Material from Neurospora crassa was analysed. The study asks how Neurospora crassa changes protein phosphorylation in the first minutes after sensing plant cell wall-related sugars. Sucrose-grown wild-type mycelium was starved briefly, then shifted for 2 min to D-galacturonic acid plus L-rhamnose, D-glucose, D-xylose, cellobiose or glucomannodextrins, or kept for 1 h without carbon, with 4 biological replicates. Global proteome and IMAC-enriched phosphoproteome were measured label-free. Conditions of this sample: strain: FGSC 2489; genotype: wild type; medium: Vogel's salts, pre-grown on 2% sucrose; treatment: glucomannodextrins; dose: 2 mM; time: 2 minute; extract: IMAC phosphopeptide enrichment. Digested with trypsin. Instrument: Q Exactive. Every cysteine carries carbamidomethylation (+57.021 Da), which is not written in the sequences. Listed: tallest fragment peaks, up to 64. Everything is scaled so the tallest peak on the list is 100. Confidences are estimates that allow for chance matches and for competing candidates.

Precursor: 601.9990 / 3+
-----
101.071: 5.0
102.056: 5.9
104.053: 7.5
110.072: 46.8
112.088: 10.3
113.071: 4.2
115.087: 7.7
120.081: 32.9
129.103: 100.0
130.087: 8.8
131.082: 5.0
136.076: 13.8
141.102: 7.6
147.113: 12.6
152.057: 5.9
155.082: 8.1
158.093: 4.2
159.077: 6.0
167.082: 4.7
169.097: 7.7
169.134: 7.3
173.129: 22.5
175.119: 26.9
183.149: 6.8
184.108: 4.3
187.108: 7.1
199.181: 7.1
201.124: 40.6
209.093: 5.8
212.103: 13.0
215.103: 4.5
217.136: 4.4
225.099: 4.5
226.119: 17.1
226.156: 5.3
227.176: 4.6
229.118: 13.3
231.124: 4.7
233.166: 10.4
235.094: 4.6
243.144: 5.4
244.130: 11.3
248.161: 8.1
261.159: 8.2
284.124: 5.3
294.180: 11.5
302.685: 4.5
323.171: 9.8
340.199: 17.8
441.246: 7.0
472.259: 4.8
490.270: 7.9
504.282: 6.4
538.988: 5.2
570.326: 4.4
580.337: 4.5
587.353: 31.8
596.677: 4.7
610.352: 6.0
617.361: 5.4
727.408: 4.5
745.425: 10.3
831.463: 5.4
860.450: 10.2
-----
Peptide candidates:
- VDKFLIDLDGTPNKTK, probability 99%
Modifications: none
Elemental formula: C81H134N20O26
Monoisotopic mass: 1802.9778 Da
Share of listed intensity explained: 41%
Bond coverage: 8 of 15
Protein match: Enolase (emp-7, Q7RV85)
Residues: 90-105
Protein's organism: Neurospora crassa
Precursor neutral mass: 1802.975 Da
Order not fixed by the main ion series: V1-D2, K3-F4, L5-D7, G10-T11, P12-K14
Assigned peaks: 120.08 = immonium F | 129.10 = y1-H2O+ | 130.09 = y1-NH3+ | 147.11 = y1+ | 187.11 = a2+ | 215.10 = b2+ | 248.16 = y2+ | 294.18 = y5++ | 340.20 = internal PNK | 441.25 = internal TPNK | 472.26 = b4-H2O+ | 490.27 = b4+ | 504.28 = internal DKFL | 570.33 = y5-NH3+ | 587.35 = y5+ | 727.41 = y7-H2O+ | 745.43 = y7+ | 831.46 = b7+ | 860.45 = y8+